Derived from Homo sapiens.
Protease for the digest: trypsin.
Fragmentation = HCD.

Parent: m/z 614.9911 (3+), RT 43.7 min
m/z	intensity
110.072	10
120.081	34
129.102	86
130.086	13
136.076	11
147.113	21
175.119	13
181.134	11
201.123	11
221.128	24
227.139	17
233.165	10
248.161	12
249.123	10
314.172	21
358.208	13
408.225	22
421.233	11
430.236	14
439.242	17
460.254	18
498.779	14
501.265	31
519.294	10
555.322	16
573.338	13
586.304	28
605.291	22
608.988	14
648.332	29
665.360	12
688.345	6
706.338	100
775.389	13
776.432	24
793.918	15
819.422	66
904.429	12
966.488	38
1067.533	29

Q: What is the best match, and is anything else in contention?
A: SGLKDFKTFLTNDQTK (confident, 99%)

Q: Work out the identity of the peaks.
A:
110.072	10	unassigned
120.081	34	Imm-F
129.102	86	y1-H2O+
130.086	13	y1-NH3+
136.076	11	unassigned
147.113	21	y1+
175.119	13	unassigned
181.134	11	unassigned
201.123	11	unassigned
221.128	24	internal TF-CO
227.139	17	unassigned
233.165	10	unassigned
248.161	12	y2+
249.123	10	internal TF
314.172	21	unassigned
358.208	13	y3-H2O+
408.225	22	unassigned
421.233	11	unassigned
430.236	14	b8-H2O++
439.242	17	b8++
460.254	18	unassigned
498.779	14	unassigned
501.265	31	b5+
519.294	10	internal KDFK
555.322	16	unassigned
573.338	13	unassigned
586.304	28	unassigned
605.291	22	y5+
608.988	14	parent-H2O+++
648.332	29	b6+
665.360	12	unassigned
688.345	6	unassigned
706.338	100	y6+
775.389	13	unassigned
776.432	24	b7+
793.918	15	unassigned
819.422	66	y7+
904.429	12	unassigned
966.488	38	y8+
1067.533	29	y9+

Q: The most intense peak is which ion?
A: The ion y6+ gives the peak at m/z 706.338; it corresponds to the last 6 residues (TNDQTK), charge 1+.